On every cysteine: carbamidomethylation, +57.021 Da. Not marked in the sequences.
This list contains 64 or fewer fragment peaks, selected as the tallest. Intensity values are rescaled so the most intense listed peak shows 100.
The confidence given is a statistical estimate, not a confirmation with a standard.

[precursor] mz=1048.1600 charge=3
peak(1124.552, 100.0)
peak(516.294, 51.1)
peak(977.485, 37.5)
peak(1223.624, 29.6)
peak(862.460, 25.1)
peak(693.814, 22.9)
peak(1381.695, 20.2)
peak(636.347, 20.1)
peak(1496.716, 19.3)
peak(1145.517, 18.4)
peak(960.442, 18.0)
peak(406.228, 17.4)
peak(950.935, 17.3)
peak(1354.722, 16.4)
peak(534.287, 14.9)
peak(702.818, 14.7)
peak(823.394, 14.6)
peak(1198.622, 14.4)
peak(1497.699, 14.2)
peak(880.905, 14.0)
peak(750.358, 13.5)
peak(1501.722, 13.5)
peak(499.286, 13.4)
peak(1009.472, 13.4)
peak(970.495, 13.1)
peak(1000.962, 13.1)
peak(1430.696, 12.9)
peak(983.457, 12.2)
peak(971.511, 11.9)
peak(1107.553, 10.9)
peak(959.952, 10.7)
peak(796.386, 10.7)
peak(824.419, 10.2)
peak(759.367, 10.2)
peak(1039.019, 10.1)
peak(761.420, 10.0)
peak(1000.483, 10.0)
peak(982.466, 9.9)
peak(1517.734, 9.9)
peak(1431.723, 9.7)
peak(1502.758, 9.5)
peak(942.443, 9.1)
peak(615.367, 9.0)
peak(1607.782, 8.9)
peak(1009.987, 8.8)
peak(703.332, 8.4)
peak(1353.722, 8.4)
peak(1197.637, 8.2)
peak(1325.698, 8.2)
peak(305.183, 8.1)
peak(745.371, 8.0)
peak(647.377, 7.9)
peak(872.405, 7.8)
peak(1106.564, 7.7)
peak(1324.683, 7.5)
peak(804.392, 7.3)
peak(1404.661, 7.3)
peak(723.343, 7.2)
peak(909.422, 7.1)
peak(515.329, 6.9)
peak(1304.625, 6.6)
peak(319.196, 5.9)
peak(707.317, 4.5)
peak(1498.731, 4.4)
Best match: KGDVVHCWYTGTLQDGTVFDTNIQTSAK picked at isotope +1 (90%)
Chemical formula: C137H209N37O46S; Monoisotopic mass: 3140.4873 Da; Backbone bonds with an ion: 19 of 27; Protein: Peptidyl-prolyl cis-trans isomerase FKBP3 (FKBP3, Q00688); Measured neutral mass: 3141.458 Da (M+1 peak)
Fragment assignments: {"305.18": "y3", "406.23": "y4", "499.29": "b5", "534.29": "y5", "636.35": "b6", "647.38": "y6", "693.81": "b12-H2O++", "702.82": "b12++", "750.36": "b13-H2O++", "759.37": "b13++", "761.42": "y7", "796.39": "b7", "804.39": "y15-NH3++", "823.39": "b14++", "862.46": "y8", "872.41": "b15-NH3++", "880.91": "b15++", "909.42": "b16++", "950.94": "b17-H2O++", "959.95": "b17++", "977.49": "y9", "982.47": "b8", "1000.48": "b18-H2O++", "1000.96": "b18-NH3++", "1009.47": "b18++", "1106.56": "y10-H2O", "1107.55": "y10-NH3", "1124.55": "y10", "1145.52": "b9", "1223.62": "y11", "1304.63": "b23++", "1324.68": "y12", "1381.70": "y13", "1404.66": "b12", "1496.72": "y14", "1517.73": "b13", "1607.78": "y15-NH3"}

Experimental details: Species sampled: Homo sapiens. Recorded for this sample: material: glioblastoma cell line cells. Method used for fragmentation: HCD.